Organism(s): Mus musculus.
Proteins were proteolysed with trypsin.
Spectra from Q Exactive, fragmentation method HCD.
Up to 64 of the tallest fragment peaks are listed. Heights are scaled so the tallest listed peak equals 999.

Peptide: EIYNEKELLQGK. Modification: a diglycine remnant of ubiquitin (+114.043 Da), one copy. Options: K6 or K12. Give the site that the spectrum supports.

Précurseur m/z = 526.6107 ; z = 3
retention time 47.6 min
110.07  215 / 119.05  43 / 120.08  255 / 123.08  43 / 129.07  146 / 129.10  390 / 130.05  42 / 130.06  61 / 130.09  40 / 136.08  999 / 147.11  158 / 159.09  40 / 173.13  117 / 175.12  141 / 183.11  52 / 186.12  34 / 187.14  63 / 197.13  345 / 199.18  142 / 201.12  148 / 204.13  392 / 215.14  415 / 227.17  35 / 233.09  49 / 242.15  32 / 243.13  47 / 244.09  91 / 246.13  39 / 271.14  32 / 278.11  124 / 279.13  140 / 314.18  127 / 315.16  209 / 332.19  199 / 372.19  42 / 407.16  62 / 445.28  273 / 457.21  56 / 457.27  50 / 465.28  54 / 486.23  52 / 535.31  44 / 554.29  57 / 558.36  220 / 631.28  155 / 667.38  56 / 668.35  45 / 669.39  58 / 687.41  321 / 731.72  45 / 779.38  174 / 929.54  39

Localized to K6: EIYNEK[GG]ELLQGK. Checked against y2 at 204.13, y4 at 445.28 and y6 at 687.41: K6 fits, no fit for K12.

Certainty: 99%
Ion assignments:
129.10: y1-H2O
130.09: y1-NH3
136.08: immonium Y
147.11: y1
186.12: y2-H2O
199.18: int LL-CO
204.13: y2
215.14: a2
227.17: int LL
242.15: int LQ
243.13: b2
244.09: int NE
278.11: int YN
314.18: y3-H2O
315.16: y3-NH3
332.19: y3
372.19: int EK[GG]
407.16: int YNE
445.28: y4
465.28: y7 2+
486.23: int NEK[GG]
558.36: y5
631.28: b5-H2O
668.35: y10 2+
669.39: y6-H2O
687.41: y6
929.54: y7